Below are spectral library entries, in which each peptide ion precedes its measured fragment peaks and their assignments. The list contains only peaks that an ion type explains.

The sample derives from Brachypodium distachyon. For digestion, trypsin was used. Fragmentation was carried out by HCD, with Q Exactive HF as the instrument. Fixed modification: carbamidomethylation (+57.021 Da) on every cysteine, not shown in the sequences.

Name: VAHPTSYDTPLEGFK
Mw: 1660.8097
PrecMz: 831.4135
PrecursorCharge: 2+
mz: [110.07, 120.08, 129.10, 130.09, 136.08, 143.12, 147.11, 171.11, 183.15, 199.11, 209.10, 211.14, 235.12, 280.18, 290.16, 294.18, 308.17, 351.20, 397.21, 480.24, 564.23, 677.83, 690.38, 737.36, 746.36, 791.43, 822.40, 871.40, 906.45, 954.43, 1069.52, 1156.55, 1257.60, 1311.61, 1336.64, 1354.65]
rel: [86, 9, 21, 7, 6, 2, 14, 6, 2, 5, 7, 3, 23, 4, 12, 4, 100, 11, 2, 5, 4, 5, 19, 11, 9, 13, 5, 6, 5, 3, 4, 6, 9, 3, 6, 53]
assignment: ["Imm-H", "Imm-F", "y1-H2O", "y1-NH3", "Imm-Y", "a2", "y1", "b2", "internal-PL-CO", "internal-PT", "internal-AH", "internal-PL", "internal-HP", "a3", "b3-H2O", "y2", "b3", "y3", "internal-PLEG", "y4", "internal-PTSYD", "y12²⁺", "y6", "y13-H2O²⁺", "y13²⁺", "y7", "precursor-H2O²⁺", "b8", "y8", "b9-H2O", "y9", "y10", "y11", "b12", "y12-H2O", "y12"]
Conf.: 0.99

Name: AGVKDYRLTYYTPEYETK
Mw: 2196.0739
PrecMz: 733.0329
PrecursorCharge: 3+
mz: [116.07, 129.07, 129.10, 129.11, 130.09, 136.08, 147.11, 200.14, 228.13, 230.15, 248.16, 359.19, 377.20, 390.16, 394.16, 395.72, 434.21, 471.26, 519.21, 540.27, 584.31, 707.35, 716.36, 727.35, 766.36, 863.91, 864.42, 867.40, 921.43, 921.93, 975.46, 985.47, 1030.47, 1167.60, 1413.72, 1431.71]
rel: [6, 4, 100, 5, 21, 47, 39, 4, 7, 11, 64, 9, 6, 9, 3, 4, 4, 13, 13, 15, 4, 5, 9, 4, 42, 9, 14, 12, 8, 12, 5, 10, 9, 4, 4, 6]
assignment: ["y2-NH3²⁺", "b2", "y1-H2O", "Imm-R", "y1-NH3", "Imm-Y", "y1", "a3", "b3", "y2-H2O", "y2", "y3-H2O", "y3", "internal-PEY", "internal-YET", "b7²⁺", "y7²⁺", "b5", "internal-PEYE", "y4", "b10²⁺", "b12-H2O²⁺", "b12²⁺", "precursor-NH3³⁺", "y6", "y13²⁺", "y13²⁺ isotope", "y7", "y14²⁺", "y14²⁺ isotope", "b16²⁺", "y15²⁺", "y8", "b10", "b12-H2O", "b12"]
Conf.: 0.99

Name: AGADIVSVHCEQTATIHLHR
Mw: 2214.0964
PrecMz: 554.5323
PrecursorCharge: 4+
mz: [110.07, 129.07, 158.09, 175.12, 200.10, 244.09, 281.66, 294.17, 300.15, 306.16, 312.18, 315.13, 324.16, 338.21, 423.23, 425.26, 501.58, 519.19, 562.32, 675.40, 683.33, 751.87, 752.37, 776.46, 836.40, 844.91, 847.49, 894.44, 948.53, 1365.64]
rel: [100, 93, 11, 81, 30, 48, 27, 10, 14, 10, 33, 44, 12, 10, 10, 37, 12, 11, 63, 23, 10, 23, 24, 34, 10, 24, 18, 15, 21, 10]
assignment: ["Imm-H", "b2", "y1-NH3", "y1", "b3", "internal-GAD", "y4²⁺", "y2-H2O", "internal-ADI", "internal-SVH-H2O", "y2", "b4", "internal-SVH", "y5²⁺", "internal-VSVH", "y3", "y12³⁺", "internal-CEQT", "y4", "y5", "y11²⁺", "y12²⁺", "y12²⁺ isotope", "y6", "y14-NH3²⁺", "y14²⁺", "y7", "y15²⁺", "y8", "y11"]
Conf.: 0.99

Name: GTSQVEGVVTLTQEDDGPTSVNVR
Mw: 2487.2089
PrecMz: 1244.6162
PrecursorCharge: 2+
mz: [159.08, 175.12, 198.09, 216.10, 228.10, 274.19, 286.14, 297.16, 315.17, 356.16, 357.21, 374.17, 385.21, 388.23, 444.21, 445.24, 455.23, 456.21, 473.24, 487.30, 574.33, 584.27, 602.28, 641.29, 659.30, 730.38, 740.36, 758.37, 772.43, 812.43, 829.45, 839.43, 857.43, 940.47, 944.48, 958.48, 1053.55, 1059.51, 1188.55, 1316.61, 1417.65, 1530.74, 1613.76, 1614.77, 1631.79, 1712.85, 1713.82, 1730.86, 1829.91, 1886.96, 2015.98]
rel: [8, 36, 4, 21, 5, 12, 11, 5, 8, 17, 6, 13, 10, 40, 6, 7, 18, 10, 19, 13, 16, 11, 11, 11, 11, 8, 28, 31, 15, 5, 100, 12, 14, 6, 28, 8, 8, 21, 25, 27, 65, 29, 4, 6, 72, 4, 5, 52, 7, 24, 16]
assignment: ["b2", "y1", "internal-SQ-H2O", "internal-SQ", "b3-H2O", "y2", "internal-VEG", "internal-SQV-H2O", "internal-SQV", "b4-H2O", "internal-GVVT", "b4", "internal-VEGV", "y3", "internal-SQVE", "a5", "b5-H2O", "b5-NH3", "b5", "y4", "y5", "b6-H2O", "b6", "b7-H2O", "b7", "a8", "b8-H2O", "b8", "y7", "y8-NH3", "y8", "b9-H2O", "b9", "b10-H2O", "y9", "b10", "b11-H2O", "y10", "y11", "y12", "y13", "y14", "y15-H2O", "y15-NH3", "y15", "y16-H2O", "y16-NH3", "y16", "y17", "y18", "y19"]
Conf.: 0.99

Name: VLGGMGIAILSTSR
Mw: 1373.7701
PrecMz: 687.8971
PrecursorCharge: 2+
mz: [175.12, 185.16, 213.16, 228.14, 246.09, 270.18, 303.11, 327.20, 450.23, 563.31, 676.40, 747.43, 860.52, 917.54, 1105.60, 1162.62]
rel: [7, 100, 28, 11, 7, 13, 9, 11, 23, 24, 25, 68, 17, 50, 11, 61]
assignment: ["y1", "a2", "b2", "internal-LGG", "internal-GGM", "b3", "internal-GGMG", "b4", "y4", "y5", "y6", "y7", "y8", "y9", "y11", "y12"]
Conf.: 0.99

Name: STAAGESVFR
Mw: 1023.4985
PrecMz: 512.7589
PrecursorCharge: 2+
mz: [112.09, 120.08, 161.09, 171.08, 175.12, 189.09, 242.11, 244.13, 260.12, 305.16, 322.19, 508.29, 694.35, 765.39, 836.43]
rel: [7, 57, 30, 69, 100, 33, 76, 7, 26, 8, 8, 35, 81, 71, 62]
assignment: ["Imm-R-NH3", "Imm-F", "a2", "b2-H2O", "y1", "b2", "b3-H2O", "internal-TAA", "b3", "y2-NH3", "y2", "y4", "y6", "y7", "y8"]
Conf.: 0.99